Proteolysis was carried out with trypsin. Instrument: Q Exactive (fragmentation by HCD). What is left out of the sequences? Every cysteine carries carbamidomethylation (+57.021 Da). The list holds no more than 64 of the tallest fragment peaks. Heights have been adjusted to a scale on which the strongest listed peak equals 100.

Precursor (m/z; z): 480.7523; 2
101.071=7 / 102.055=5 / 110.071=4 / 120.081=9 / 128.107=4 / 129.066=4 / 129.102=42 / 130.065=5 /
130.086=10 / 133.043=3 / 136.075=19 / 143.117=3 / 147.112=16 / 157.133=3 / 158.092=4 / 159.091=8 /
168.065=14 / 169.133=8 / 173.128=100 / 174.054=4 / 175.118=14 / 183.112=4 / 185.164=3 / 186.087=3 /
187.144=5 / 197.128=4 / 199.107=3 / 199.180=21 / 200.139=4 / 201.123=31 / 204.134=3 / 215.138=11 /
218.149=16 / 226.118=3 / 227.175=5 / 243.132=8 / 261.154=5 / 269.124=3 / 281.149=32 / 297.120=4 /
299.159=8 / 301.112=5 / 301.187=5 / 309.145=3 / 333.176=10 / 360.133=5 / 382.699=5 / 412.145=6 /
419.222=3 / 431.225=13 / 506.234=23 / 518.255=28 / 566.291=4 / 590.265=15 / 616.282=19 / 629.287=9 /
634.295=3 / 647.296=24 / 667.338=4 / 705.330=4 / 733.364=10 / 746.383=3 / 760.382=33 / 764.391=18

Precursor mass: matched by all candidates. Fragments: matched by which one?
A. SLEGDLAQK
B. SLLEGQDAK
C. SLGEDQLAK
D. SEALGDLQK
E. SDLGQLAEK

(B)
Looking at matched b and y ions, we get 3 for A, 7 for B, 4 for C, 1 for D and 1 for E.

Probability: 0.99
Fragment assignments: 173.128 -> a2, 129.102 -> y1-H2O, 760.382 -> y7, 201.123 -> b2, 518.255 -> y5, 647.296 -> y6, 218.149 -> y2, 147.112 -> y1, 130.086 -> y1-NH3, 333.176 -> y3, 629.287 -> y6-H2O, 101.071 -> immonium Q, 102.055 -> immonium E, 301.112 -> internal GQD, 183.112 -> b2-H2O, 200.139 -> y2-H2O